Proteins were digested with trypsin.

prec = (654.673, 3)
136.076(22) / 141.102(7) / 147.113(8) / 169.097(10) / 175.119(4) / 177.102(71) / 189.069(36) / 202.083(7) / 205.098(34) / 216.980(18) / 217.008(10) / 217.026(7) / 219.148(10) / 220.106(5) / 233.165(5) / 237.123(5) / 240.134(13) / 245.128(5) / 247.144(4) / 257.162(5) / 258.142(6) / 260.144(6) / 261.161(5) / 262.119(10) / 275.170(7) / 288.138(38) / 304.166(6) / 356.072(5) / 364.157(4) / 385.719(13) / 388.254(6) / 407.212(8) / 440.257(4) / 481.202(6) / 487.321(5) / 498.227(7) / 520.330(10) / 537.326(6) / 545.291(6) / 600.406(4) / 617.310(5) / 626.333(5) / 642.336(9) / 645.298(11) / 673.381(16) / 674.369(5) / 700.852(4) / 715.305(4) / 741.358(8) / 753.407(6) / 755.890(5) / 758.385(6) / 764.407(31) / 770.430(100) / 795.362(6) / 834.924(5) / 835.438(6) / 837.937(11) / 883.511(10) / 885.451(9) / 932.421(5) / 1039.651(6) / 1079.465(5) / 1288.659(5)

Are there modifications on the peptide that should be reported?
The answer is no.

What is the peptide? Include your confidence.
MGVFPAASGNFLPPSWRK
Est. probability: 99%
Not ruled out: none

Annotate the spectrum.
770.430 → y_6
288.138 → b_3
189.069 → b_2
764.407 → y_14++
673.381 → y_5
240.134 → internal-PAA
385.719 → y_6++
837.937 → y_15++
883.511 → y_7
147.113 → y_1
498.227 → internal-PAASGN
260.144 → a_3
304.166 → internal-GVF
753.407 → y_6-NH3
932.421 → b_10
755.890 → y_14-NH3++

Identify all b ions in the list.
b2, b3 and b10.

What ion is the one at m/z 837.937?
At m/z 837.937 the ion is y_15++, which denotes the last 15 residues (FPAASGNFLPPSWRK), charge 2+.

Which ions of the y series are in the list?
y1, y5, y6, y7, y14 and y15.

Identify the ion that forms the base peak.
The ion observed at m/z 770.430 is y_6. It represents the last 6 residues (PPSWRK), charge 1+.